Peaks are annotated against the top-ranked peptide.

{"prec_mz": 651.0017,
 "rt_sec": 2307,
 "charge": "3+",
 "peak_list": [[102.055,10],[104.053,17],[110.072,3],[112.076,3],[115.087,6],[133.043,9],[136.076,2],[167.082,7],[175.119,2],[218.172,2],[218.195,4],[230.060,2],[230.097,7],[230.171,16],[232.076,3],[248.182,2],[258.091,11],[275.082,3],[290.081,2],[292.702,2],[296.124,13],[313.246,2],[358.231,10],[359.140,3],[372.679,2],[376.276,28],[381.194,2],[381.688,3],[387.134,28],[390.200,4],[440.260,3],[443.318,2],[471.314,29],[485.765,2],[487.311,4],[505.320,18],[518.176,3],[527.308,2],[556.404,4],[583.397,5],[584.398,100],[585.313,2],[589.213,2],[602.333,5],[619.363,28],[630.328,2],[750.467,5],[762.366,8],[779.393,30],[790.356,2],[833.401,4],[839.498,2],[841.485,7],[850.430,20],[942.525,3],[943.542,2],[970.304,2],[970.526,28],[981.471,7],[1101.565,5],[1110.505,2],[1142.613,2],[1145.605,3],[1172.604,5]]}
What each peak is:
  376.28 y1 +K[TMT6plex]
  505.32 y2 +E
  619.36 y3 +N
  779.39 y4 +C[Carbamidomethyl]
  390.20 y4++
  850.43 y5 +A
  981.47 y6 +M
  1110.51 y7 +E
  358.23 b1 +[TMT6plex]-Q
  471.31 b2 +L
  584.40 b3 +L
  841.49 b5 +PC[Carbamidomethyl]
  970.53 b6 +E
  1101.57 b7 +M
  1172.60 b8 +A
  487.31 y2-H2O
  602.33 y3-NH3
  762.37 y4-NH3
  381.19 y4-H2O++
  381.69 y4-NH3++
  833.40 y5-NH3
  443.32 a2
  556.40 a3
  942.53 a6
  230.10 int. PC[Carbamidomethyl]-CO
  232.08 int. AC[Carbamidomethyl]
  258.09 int. PC[Carbamidomethyl]
  275.08 int. C[Carbamidomethyl]N
  290.08 int. C[Carbamidomethyl]E
  387.13 int. PC[Carbamidomethyl]E
  518.18 int. PC[Carbamidomethyl]EM
  589.21 int. PC[Carbamidomethyl]EMA
  102.06 imm. E
  104.05 imm. M
  133.04 imm. C(cam)
  230.17 intact tag
Putative peptide: [TMT6plex]-QLLPC[Carbamidomethyl]EMAC[Carbamidomethyl]NEK[TMT6plex] [99%]
Molecular formula: C76[13C]8H141N19[15N]2O25S3; Matched intensity: 84%; Backbone bonds with an ion: 10 of 11; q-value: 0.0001; Residues whose order the peaks leave open: P4-C5

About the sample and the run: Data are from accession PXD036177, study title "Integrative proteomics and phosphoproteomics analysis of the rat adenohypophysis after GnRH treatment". Organism of origin: Rattus norvegicus. Experimental condition: material: adenohypophysis; multiplexed conditions: negative control and GnRH (gonadorelin) treated. Proteolysis: trypsin. Data were collected with HCD fragmentation on Q Exactive HF.